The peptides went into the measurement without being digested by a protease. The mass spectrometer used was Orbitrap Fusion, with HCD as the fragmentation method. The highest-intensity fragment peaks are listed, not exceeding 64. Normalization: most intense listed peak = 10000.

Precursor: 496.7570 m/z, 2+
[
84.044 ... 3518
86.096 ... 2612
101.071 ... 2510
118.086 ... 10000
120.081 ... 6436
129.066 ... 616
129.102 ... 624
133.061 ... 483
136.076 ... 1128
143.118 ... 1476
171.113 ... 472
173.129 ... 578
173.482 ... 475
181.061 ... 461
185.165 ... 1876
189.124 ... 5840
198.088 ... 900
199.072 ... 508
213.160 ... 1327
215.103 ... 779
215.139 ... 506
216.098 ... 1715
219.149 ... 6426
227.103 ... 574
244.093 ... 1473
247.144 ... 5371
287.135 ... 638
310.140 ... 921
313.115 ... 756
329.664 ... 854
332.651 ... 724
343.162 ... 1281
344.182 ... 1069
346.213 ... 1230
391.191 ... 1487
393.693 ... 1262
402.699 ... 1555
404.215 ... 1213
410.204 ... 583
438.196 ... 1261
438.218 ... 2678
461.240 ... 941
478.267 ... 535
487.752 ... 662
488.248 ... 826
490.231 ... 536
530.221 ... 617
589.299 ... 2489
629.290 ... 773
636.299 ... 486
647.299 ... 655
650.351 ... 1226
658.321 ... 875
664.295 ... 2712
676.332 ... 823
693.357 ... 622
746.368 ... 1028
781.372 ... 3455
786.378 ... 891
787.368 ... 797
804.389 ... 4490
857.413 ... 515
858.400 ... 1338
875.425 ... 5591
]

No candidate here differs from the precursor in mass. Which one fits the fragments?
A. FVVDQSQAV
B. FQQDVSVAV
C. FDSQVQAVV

FVVDQSQAV, candidate A. Ion matches (b and y): 12 for A, 4 for B and 2 for C.

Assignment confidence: very strong
What each peak is:
* 84.044 = immonium Q-17
* 101.071 = immonium Q
* 118.086 = y1
* 120.081 = immonium F
* 171.113 = y2-18
* 189.124 = y2
* 198.088 = internal-QS-18
* 215.103 = internal-VD
* 216.098 = internal-QS
* 219.149 = a2
* 244.093 = internal-DQ
* 247.144 = b2
* 287.135 = internal-SQA
* 343.162 = internal-VDQ
* 346.213 = b3
* 404.215 = y4
* 461.240 = b4
* 487.752 = parent-18^2
* 488.248 = parent-17^2
* 589.299 = b5
* 629.290 = y6-18
* 647.299 = y6
* 658.321 = b6-18
* 676.332 = b6
* 746.368 = y7
* 786.378 = b7-18
* 787.368 = b7-17
* 804.389 = b7
* 857.413 = b8-18
* 858.400 = b8-17
* 875.425 = b8